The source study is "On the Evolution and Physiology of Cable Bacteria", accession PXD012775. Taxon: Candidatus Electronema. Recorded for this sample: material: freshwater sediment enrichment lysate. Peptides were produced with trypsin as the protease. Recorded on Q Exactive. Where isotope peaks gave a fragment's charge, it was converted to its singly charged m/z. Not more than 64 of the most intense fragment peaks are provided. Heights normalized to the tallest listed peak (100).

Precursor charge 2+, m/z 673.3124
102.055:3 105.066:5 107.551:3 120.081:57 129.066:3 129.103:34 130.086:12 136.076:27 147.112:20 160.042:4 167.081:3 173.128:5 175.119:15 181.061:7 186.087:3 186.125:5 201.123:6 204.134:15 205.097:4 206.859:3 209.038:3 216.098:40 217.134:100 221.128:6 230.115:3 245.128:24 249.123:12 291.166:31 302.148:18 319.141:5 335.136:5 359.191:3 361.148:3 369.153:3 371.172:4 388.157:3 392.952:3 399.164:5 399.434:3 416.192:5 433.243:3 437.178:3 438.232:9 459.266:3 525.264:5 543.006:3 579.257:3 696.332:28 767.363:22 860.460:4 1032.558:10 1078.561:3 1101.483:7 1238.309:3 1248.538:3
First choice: PFGNYAGNSFSGK [very high, 99%]
PTMs: none
Bonds covered: 10 of 12
Protein: Cobalt/nickel transport protein (CDV28_101111, A0A521G5B2)
Neutral mass: 1344.610 Da
Residues the ladder does not order: P1-F2, G7-N8
Peak annotations:
147.112	y1
204.134	y2
291.166	y3
438.232	y4
525.264	y5
696.332	y7
767.363	y8
1101.483	y11
245.128	b2
302.148	b3
416.192	b4
579.257	b5
129.103	y1-H2O
130.086	y1-NH3
186.125	y2-H2O
399.164	b4-NH3
217.134	a2
129.066	internal AG
205.097	internal FG
319.141	internal FGN
335.136	internal GNY
120.081	Imm-F
136.076	Imm-Y